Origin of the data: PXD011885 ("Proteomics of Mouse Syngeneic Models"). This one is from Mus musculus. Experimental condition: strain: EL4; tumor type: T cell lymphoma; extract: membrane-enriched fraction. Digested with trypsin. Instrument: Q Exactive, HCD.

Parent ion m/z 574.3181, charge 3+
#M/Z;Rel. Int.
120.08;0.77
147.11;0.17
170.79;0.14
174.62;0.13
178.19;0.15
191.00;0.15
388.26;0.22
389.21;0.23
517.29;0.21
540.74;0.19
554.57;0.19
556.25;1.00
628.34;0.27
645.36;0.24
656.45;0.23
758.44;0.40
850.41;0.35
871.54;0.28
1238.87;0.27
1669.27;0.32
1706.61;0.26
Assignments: {"120.08": "Imm-F", "758.44": "y7", "850.41": "b7", "628.34": "y6-NH3", "645.36": "y6", "388.26": "y4", "517.29": "y5", "147.11": "y1"}
Candidate: ITSC[Carbamidomethyl]IFQLLQEAGIK (strong, 90%)
PTMs: carbamidomethylation on C4
Chemical formula: C77H129N19O23S
Share of listed intensity explained: 43%
Residues the ladder does not order: I1-Q7, A12-I14